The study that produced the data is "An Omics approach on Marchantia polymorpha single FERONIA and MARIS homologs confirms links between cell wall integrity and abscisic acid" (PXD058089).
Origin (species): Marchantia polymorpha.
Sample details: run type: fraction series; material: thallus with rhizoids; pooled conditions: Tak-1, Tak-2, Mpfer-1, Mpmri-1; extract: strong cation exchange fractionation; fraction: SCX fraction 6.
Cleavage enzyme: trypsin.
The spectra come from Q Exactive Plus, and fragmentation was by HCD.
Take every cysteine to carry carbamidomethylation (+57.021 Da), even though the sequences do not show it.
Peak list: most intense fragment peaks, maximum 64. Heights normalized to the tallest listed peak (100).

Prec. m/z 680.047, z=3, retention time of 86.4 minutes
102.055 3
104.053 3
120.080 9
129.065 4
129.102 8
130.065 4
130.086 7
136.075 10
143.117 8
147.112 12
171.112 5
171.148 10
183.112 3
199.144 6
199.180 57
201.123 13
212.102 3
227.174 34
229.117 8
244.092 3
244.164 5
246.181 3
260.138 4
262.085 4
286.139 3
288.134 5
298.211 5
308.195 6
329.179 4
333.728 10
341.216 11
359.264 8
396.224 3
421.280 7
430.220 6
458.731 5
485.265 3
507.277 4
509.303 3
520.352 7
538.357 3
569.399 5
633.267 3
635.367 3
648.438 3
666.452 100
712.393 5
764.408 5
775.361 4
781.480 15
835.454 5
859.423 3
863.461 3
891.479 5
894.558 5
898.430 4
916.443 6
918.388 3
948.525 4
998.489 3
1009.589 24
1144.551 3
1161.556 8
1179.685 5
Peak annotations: 666.452 (y6) | 199.180 (a2) | 227.174 (b2) | 1009.589 (y9) | 781.480 (y7) | 201.123 (int(ID-CO)) | 147.112 (y1) | 333.728 (y6 2+) | 229.117 (int(ID)) | 143.117 (int(GI-CO)) | 359.264 (y3) | 129.102 (y1-H2O) | 421.280 (int(PPIL)) | 130.086 (y1-NH3) | 916.443 (b10) | 308.195 (int(PPI)) | 298.211 (b3) | 569.399 (y5) | 894.558 (y8) | 1179.685 (y11) | 171.112 (int(GI)) | 712.393 (b8) | 898.430 (b10-H2O) | 262.085 (int(NM(ox))) | 129.065 (int(AG)) | 1144.551 (b12) | 286.139 (int(GID)) | 859.423 (b9) | 246.181 (y2) | 104.053 (immonium M) | 509.303 (b6-H2O)
First choice: IIAGTAANM(ox)GIDIDPPILVK [0.99]
Modified residues: oxidation on M9 | Molecular formula: C91H156N22O28S | Calculated monoisotopic mass: 2037.1180 Da | Explained intensity: 70% | Cleavages seen: 13 of 19 | Organism: Marchantia polymorpha | Measured neutral mass: 2037.119 Da | Residues whose order the peaks leave open: G4-N8, P16-I17